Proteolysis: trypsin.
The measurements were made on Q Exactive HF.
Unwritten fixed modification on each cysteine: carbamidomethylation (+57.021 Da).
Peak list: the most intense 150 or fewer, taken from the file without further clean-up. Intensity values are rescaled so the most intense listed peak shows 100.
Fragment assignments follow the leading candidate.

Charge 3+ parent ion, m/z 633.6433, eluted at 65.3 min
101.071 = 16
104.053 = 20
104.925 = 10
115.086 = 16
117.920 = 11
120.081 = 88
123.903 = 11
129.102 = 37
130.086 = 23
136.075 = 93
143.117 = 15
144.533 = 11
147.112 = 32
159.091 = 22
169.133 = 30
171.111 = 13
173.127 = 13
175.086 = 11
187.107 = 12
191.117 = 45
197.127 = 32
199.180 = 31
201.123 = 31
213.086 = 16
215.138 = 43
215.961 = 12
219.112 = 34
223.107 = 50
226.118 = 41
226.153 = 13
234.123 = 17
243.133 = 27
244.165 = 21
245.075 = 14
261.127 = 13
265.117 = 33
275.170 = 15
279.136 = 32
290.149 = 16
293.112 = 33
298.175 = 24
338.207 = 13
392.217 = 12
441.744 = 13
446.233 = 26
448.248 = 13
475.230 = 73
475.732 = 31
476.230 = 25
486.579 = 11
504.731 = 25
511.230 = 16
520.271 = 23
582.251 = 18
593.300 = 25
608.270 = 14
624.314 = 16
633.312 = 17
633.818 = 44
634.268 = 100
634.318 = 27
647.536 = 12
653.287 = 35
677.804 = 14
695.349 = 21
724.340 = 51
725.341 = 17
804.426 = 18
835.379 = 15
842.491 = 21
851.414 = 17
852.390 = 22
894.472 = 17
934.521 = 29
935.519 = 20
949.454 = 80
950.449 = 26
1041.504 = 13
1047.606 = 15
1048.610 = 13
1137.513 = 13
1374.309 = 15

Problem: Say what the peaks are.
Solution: y1 +K = 147.112, y3 +AG = 275.170, y5 +GN = 446.233, y6 +F = 593.300, y7 +M = 724.340, y8 +Q = 852.390, y9 +P = 949.454, y9++ = 475.230, b2 +YE = 293.112, b5 +FAA = 582.251, b6 +A = 653.287, y1-H2O = 129.102, y1-NH3 = 130.086, y2-NH3 = 187.107, y8-NH3 = 835.379, a2 = 265.117, int. FAA = 290.149, int. PVT = 298.175, immonium Q = 101.071, immonium M = 104.053, immonium F = 120.081, immonium Y = 136.075, y9++ iso1 = 475.732, y9++ iso2 = 476.230, y7 iso1 = 725.341, y9 iso1 = 950.449

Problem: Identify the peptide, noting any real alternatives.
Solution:
  YEFAAAPVTPQMFGNAGK - 99%

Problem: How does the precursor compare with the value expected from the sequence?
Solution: With a calculated m/z of 633.6417, the error comes to +2.5 ppm.

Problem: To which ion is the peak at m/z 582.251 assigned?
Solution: mz=582.251; ion=b5; description=the first 5 residues (YEFAA), charge 1+

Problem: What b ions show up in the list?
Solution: b2, b5 and b6.